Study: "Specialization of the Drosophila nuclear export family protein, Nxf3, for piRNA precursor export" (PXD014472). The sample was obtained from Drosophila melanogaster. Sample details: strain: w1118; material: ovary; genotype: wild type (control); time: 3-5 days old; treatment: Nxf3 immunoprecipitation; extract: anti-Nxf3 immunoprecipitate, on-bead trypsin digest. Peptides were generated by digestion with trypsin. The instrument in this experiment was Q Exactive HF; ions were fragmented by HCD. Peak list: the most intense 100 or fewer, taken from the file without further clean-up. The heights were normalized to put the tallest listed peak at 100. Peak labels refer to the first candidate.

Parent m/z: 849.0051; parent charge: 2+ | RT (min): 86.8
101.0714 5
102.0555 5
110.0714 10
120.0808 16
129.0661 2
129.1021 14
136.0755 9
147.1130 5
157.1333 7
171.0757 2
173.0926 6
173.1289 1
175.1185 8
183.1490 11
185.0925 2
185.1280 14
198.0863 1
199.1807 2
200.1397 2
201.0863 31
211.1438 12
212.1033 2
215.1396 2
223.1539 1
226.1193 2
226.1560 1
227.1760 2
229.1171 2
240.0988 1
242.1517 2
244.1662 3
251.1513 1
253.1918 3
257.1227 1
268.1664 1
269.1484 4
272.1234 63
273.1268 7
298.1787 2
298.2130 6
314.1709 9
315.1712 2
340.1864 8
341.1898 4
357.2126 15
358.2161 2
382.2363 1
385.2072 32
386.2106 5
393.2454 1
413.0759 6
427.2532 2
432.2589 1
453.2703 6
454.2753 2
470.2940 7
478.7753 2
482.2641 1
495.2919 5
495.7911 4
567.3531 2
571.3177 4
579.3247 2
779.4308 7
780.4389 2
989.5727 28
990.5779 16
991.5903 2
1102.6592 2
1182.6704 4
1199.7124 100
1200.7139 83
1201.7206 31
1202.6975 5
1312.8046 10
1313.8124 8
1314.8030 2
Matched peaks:
175.1185	y_1 +R
432.2589	y_4 +GSL
579.3247	y_5 +F
989.5727	y_9
495.2919	y_9++
1102.6592	y_10 +L
1199.7124	y_11 +P
1312.8046	y_12 +L
201.0863	b_2 +AE
272.1234	b_3 +A
385.2072	b_4 +L
173.0926	a_2
357.2126	a_4
157.1333	internal-AL-CO
183.1490	internal-LP-CO
185.1280	internal-AL
199.1807	internal-LL-CO
211.1438	internal-LP
227.1760	internal-LL
298.2130	internal-ALL
314.1709	internal-EAL
427.2532	internal-EALL
102.0555	imm(E)
120.0808	imm(F)
273.1268	b_3 isotope
315.1712	internal-EAL isotope
358.2161	a_4 isotope
386.2106	b_4 isotope
495.7911	y_9++ isotope
990.5779	y_9 isotope
1200.7139	y_11 isotope
1201.7206	y_11 2nd isotope
1313.8124	y_12 isotope
Plausible peptides: {"AEALLPLPLSIFGSLR": "99%"}
Modified residues: none
Chemical formula: C80H133N19O21
Calculated monoisotopic mass: 1695.9923 Da
Error: +1.9 ppm
Explained intensity: 79%
Backbone bonds with an ion: 9 of 15
Source protein: Klaroid protein (koi, A0A0B4KEE4)